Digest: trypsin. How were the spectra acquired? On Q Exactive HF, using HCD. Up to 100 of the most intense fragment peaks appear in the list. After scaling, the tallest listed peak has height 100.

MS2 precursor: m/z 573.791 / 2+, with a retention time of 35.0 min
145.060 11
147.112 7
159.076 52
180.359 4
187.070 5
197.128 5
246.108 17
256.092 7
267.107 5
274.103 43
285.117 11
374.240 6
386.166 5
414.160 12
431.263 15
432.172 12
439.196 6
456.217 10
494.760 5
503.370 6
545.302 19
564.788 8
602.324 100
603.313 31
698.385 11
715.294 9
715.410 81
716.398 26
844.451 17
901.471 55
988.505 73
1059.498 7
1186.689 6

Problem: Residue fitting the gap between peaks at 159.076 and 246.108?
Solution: The interval measures 87.032 and matches serine (S), residue mass 87.032.

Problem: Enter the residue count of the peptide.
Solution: Its length is 12 residues.

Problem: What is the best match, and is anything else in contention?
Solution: SASGELGNGNIK, 99%

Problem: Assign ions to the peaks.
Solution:
  145.060 internal SG
  147.112 y1
  159.076 b2
  187.070 internal GE
  246.108 b3
  256.092 internal SGE-H2O
  274.103 internal SGE
  285.117 b4-H2O
  374.240 y3
  414.160 b5-H2O
  431.263 y4
  432.172 b5
  494.760 y10(2+)
  545.302 y5
  564.788 precursor-H2O(2+)
  602.324 y6
  698.385 y7-NH3
  715.410 y7
  844.451 y8
  901.471 y9
  988.505 y10

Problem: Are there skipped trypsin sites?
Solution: Count: 0.

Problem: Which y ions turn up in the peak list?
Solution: y1, y3, y4, y5, y6, y7, y8, y9 and y10.

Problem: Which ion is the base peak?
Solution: That's y6 at m/z 602.324, in other words the last 6 residues (GNGNIK), charge 1+.